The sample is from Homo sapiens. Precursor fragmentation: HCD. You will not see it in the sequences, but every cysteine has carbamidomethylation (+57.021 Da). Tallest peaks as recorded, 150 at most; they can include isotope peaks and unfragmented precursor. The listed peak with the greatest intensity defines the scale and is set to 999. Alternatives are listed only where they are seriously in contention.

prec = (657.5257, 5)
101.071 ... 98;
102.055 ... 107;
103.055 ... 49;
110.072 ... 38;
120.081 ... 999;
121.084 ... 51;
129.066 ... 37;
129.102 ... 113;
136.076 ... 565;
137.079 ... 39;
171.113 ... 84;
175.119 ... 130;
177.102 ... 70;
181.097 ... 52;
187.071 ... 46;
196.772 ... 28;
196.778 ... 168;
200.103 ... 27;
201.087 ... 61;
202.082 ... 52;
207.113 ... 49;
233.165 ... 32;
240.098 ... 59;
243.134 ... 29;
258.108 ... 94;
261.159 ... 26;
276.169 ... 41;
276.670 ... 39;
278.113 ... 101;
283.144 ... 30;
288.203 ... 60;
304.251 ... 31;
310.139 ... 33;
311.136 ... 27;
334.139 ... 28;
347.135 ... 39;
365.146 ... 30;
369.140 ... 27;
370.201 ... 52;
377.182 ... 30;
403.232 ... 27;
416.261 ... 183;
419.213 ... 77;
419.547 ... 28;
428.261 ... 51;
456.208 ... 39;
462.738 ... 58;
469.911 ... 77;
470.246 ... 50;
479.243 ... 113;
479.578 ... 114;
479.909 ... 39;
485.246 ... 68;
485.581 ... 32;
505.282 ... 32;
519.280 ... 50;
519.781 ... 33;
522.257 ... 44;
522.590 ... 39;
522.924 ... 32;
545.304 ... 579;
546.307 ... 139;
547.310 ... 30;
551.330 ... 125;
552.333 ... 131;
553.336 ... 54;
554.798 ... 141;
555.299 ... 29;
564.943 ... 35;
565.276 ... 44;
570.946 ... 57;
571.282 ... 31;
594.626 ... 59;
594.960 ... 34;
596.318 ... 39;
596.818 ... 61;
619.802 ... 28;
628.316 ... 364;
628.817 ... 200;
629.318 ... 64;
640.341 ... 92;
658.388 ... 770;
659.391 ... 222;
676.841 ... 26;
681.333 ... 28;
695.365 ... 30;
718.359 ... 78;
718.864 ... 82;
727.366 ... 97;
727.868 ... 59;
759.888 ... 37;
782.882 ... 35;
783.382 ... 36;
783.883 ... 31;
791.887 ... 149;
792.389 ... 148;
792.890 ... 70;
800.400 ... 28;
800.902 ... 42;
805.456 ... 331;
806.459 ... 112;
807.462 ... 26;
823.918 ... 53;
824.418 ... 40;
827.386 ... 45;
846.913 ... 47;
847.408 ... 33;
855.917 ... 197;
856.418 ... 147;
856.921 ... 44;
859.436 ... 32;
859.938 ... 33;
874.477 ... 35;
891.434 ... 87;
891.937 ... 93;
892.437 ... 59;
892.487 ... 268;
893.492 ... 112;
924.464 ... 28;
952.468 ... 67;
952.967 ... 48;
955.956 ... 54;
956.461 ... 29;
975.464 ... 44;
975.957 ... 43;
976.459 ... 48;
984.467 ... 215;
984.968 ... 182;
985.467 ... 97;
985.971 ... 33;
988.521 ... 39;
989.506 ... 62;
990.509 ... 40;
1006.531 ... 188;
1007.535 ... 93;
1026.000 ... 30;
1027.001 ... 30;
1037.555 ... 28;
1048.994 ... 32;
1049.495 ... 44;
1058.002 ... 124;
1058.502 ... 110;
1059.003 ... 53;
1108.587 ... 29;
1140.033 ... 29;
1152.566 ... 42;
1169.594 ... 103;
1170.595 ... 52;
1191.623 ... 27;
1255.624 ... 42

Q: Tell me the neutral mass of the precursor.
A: Mass (neutral) 3282.592 Da, computed as (m/z − 1.00728) × 5.

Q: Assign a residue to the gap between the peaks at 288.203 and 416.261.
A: The distance between the peaks is 128.058, which fits the residue mass of glutamine (Q), 128.059.

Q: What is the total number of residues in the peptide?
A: A total of 28 residues.

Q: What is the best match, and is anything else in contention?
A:
1. KGNKPDFHLAM(ox)PTEQAEGFYNSFLEQLR (prob. 0.99)

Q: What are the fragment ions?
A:
101.071,Q immonium
102.055,E immonium
110.072,H immonium
120.081,F immonium
121.084,F immonium isotope
136.076,Y immonium
137.079,Y immonium isotope
175.119,y1
187.071,internal EG
200.103,internal QA
201.087,internal AE
202.082,internal NS
233.165,internal FL-CO
240.098,internal EQ-H2O
243.134,internal LE
258.108,internal EQ
261.159,internal FL
278.113,internal YN
283.144,b3-NH3
288.203,y2
334.139,internal EGF
347.135,internal YNS-H2O
365.146,internal YNS
370.201,b10+++
403.232,y6++
416.261,y3
419.213,b11+++
419.547,b11+++ isotope
428.261,b4
456.208,internal PTEQ
462.738,b8++
485.246,b13+++
485.581,b13+++ isotope
519.280,b9++
519.781,b9++ isotope
545.304,y4
546.307,y4 isotope
547.310,y4 2nd isotope
554.798,b10++
555.299,b10++ isotope
570.946,b15+++
571.282,b15+++ isotope
594.626,b16+++
594.960,b16+++ isotope
619.802,b11-NH3++
628.316,b11++
628.817,b11++ isotope
629.318,b11++ 2nd isotope
640.341,b6
676.841,b12++
681.333,internal PDFHLA
718.359,b13-H2O++
718.864,b13-H2O++ isotope
727.366,b13++
727.868,b13++ isotope
782.882,b14-H2O++
783.382,b14-H2O++ isotope
783.883,b14-H2O++ 2nd isotope
791.887,b14++
792.389,b14++ isotope
792.890,b14++ 2nd isotope
805.456,y6
806.459,y6 isotope
807.462,y6 2nd isotope
846.913,b15-H2O++
847.408,b15-H2O++ isotope
855.917,b15++
856.418,b15++ isotope
856.921,b15++ 2nd isotope
874.477,y7-H2O
891.434,b16++
891.937,b16++ isotope
892.437,b16++ 2nd isotope
892.487,y7
893.492,y7 isotope
924.464,b8
955.956,b17++
956.461,b17++ isotope
975.464,b18-H2O++
975.957,b18-H2O++ isotope
976.459,b18-H2O++ 2nd isotope
984.467,b18++
984.968,b18++ isotope
985.467,b18++ 2nd isotope
985.971,b18++ 3rd isotope
988.521,y8-H2O
989.506,y8-NH3
990.509,y8-NH3 isotope
1006.531,y8
1007.535,y8 isotope
1037.555,b9
1048.994,b19-H2O++
1049.495,b19-H2O++ isotope
1058.002,b19++
1058.502,b19++ isotope
1059.003,b19++ 2nd isotope
1108.587,b10
1152.566,y9-NH3
1169.594,y9
1170.595,y9 isotope
1191.623,b11-CH4SO
1255.624,b11

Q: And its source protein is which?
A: D-aminoacyl-tRNA deacylase 1 (DTD1, Q8TEA8), residues 87 to 114.

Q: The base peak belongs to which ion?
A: The ion at m/z 120.081 is F immonium, corresponding to the immonium ion of phenylalanine.

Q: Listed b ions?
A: b4, b6, b8, b9, b10, b11, b12, b13, b14, b15, b16, b17, b18 and b19.

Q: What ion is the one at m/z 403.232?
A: The peak at m/z 403.232 belongs to y6++, i.e. the last 6 residues (FLEQLR), charge 2+.